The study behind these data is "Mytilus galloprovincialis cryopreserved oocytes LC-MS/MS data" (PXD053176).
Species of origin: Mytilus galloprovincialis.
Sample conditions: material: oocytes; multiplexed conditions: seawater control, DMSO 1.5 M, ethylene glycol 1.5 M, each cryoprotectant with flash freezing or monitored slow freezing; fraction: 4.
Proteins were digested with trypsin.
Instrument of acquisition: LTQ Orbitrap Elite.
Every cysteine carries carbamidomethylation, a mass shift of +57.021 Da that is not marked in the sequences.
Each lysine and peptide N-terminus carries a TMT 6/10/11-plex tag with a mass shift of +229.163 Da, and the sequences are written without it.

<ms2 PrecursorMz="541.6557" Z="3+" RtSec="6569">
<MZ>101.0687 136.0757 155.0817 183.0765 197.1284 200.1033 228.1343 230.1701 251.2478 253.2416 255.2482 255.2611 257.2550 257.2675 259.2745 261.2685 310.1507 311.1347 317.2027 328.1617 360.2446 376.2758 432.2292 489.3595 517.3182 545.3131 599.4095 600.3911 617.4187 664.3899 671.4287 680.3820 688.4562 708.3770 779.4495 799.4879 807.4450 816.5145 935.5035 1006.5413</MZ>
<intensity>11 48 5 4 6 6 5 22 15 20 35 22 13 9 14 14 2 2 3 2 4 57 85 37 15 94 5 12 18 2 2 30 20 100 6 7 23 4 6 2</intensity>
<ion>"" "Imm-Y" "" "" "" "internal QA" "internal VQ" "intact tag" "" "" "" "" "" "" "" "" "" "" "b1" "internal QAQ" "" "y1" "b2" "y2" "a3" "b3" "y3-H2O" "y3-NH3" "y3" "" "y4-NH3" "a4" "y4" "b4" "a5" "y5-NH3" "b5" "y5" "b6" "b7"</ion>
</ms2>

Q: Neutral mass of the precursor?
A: The value is 1621.945 Da, the product of (m/z − 1.00728) and 3.

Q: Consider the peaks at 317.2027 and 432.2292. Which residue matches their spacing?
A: For a gap of 115.0265, the match is aspartate (D), with residue mass 115.0269.

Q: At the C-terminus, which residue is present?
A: The residue is lysine (K).

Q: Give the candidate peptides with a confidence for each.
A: SDLYVQAQIK
Confidence: 99%

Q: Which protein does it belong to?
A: ZP domain-containing protein (MGAL_10B089244, A0A8B6GJD2), residues 63 to 72; number of other genes with the same peptide: 2.

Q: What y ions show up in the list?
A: y1, y2, y3, y4 and y5.

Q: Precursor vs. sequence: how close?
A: Expected m/z 541.6554; deviation +0.5 ppm.

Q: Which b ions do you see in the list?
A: b1, b2, b3, b4, b5, b6 and b7.